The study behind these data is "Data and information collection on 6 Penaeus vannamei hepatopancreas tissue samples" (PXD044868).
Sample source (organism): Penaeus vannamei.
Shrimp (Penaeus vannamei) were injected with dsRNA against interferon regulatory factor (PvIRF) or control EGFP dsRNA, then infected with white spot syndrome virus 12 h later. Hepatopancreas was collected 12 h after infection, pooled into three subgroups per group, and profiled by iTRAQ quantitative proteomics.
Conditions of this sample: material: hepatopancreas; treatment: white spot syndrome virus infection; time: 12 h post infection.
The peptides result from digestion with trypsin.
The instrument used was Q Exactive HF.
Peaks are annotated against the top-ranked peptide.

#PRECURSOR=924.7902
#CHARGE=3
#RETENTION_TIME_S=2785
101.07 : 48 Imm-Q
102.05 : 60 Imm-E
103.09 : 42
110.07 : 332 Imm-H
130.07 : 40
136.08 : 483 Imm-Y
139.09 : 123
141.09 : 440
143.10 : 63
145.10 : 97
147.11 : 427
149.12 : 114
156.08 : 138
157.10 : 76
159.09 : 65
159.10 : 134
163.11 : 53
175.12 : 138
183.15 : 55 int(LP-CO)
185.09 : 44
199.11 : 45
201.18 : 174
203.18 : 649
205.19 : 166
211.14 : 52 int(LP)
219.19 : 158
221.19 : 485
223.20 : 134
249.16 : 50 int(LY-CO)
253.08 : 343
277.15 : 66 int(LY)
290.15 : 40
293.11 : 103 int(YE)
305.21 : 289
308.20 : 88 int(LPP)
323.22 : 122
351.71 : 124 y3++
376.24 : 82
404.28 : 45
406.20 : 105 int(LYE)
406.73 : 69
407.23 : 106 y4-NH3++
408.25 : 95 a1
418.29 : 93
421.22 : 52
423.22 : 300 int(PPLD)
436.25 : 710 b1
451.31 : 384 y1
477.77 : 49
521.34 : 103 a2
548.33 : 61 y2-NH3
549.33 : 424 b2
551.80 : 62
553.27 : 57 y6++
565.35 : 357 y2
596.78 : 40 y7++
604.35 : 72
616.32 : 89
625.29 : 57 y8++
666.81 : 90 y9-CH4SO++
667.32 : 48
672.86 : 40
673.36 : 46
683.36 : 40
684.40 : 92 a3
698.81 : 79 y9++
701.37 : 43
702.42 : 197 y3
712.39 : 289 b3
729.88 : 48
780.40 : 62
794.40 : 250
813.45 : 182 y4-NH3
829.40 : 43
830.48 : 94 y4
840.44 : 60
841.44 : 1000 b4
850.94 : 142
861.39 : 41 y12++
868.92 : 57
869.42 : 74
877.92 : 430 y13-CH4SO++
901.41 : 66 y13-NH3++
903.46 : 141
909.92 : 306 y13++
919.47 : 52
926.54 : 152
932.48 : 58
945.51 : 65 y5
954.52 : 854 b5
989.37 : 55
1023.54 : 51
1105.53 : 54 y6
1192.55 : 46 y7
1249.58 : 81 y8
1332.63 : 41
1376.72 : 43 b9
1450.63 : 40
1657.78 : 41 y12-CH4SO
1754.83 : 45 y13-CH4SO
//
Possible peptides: {"(itraq8)-MLYELPPLDM(ox)GSC(cam)DQHNK(itraq8)": "high, 99%"}
Intensity explained: 55%